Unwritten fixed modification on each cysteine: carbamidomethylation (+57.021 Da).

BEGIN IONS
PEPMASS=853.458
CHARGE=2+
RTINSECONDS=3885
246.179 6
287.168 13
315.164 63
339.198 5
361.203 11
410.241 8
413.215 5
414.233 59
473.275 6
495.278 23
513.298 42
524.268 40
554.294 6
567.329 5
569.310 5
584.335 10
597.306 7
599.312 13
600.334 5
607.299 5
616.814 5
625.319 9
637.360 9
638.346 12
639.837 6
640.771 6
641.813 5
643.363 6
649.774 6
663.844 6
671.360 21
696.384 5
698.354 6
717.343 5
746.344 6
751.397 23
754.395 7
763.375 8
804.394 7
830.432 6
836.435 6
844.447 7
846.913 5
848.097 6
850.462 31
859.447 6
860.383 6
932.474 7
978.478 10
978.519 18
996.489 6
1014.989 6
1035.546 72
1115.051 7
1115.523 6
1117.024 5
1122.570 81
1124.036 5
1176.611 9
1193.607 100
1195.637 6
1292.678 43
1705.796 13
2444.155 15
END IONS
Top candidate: NSLVVASGQVNLYDVK - 0.99
PTMs: none | Elemental formula: C75H124N20O25 | Matched intensity: 68% | Bond coverage: 12 of 15 | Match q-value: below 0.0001 | Protein match: Apolipoprotein B (apobb.1, A0A8C9X489) | Position in protein: 2812-2827 | Observed mass: 1704.901 Da | Order not shown by the fragments: N1-L3, V15-K16
Annotation: 246.179 is y2 +VK; 361.203 is y3 +D; 524.268 is y4 +Y; 637.360 is y5 +L; 751.397 is y6 +N; 850.462 is y7 +V; 978.519 is y8 +Q; 1035.546 is y9 +G; 1122.570 is y10 +S; 1193.607 is y11 +A; 597.306 is y11^2+; 1292.678 is y12 +V; 696.384 is y13^2+ +V; 315.164 is b3 +NSL; 414.233 is b4 +V; 513.298 is b5 +V; 584.335 is b6 +A; 671.360 is b7 +S; 287.168 is a3; 844.447 is parent-H2O^2+

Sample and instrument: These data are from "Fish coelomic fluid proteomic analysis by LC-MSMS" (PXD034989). Enzyme: trypsin. Spectra were acquired on timsTOF Pro.